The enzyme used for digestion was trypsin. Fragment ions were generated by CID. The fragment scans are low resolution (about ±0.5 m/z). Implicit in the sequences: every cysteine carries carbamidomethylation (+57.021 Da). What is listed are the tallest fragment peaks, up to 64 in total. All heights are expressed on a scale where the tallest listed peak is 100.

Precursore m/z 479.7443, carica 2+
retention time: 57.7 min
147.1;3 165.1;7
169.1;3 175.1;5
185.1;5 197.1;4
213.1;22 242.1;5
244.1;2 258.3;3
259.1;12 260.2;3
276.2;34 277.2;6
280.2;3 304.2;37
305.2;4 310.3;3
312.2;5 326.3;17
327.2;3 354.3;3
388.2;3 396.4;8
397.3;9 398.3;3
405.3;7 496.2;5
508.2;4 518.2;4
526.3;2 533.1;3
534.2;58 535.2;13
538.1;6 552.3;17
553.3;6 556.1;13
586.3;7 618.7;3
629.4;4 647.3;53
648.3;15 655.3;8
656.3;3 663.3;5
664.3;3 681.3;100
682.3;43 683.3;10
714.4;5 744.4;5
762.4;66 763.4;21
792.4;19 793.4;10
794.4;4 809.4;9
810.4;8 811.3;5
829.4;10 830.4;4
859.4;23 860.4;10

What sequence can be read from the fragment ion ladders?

From precursor m/z 479.7443 and charge 2+, the neutral mass comes to 957.474 Da.

Here is the y series, read from the C-terminus and starting from water plus a proton (19.018):
y1 175.1: +156.1 = R
y2 304.2: +129.1 = E
y4 534.2: +230.0 = possibly D + D, or E + T, or M + V (order not shown)
y5 647.3: +113.1 = L/I
y6 762.4: +115.1 = D
y7 859.4: +97.0 = P
Taking the last y ion from MH+ leaves 99.1 = V

From a start of one proton (1.007), the b ions read from the N-terminal end:
b2 197.1: +196.1 = possibly P + V (order not shown)
b3 312.2: +115.1 = D
b5 526.3: +214.1 = possibly D + V, or L/I + T (order not shown)
b6 655.3: +129.0 = E
Between the last b ion and the whole peptide (MH+ - H2O): 285.2 = possibly E + R, or V + W (order not shown)

Between the cleavages of b 526.3 and y 534.2, by the precursor mass: 101.0 = T

With a calculated mass of 957.477 Da, VPDLTEER is the matched peptide. The steps do not tell L from I, so the letters chosen there are not shown by the ladders.

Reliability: confident, 99%
Annotated peaks:
y1 +R: 175.1
y2 +E: 304.2
y4 +TE: 534.2
y5 +L: 647.3
y6 +D: 762.4
y7 +P: 859.4
b2 +VP: 197.1
b3 +D: 312.2
b5 +LT: 526.3
b6 +E: 655.3
y5-H2O: 629.4
y6-H2O: 744.4
b5-H2O: 508.2
a2: 169.1
a4: 397.3
y4 isotope: 535.2
y5 isotope: 648.3
b6 isotope: 656.3
y6 isotope: 763.4
y7 isotope: 860.4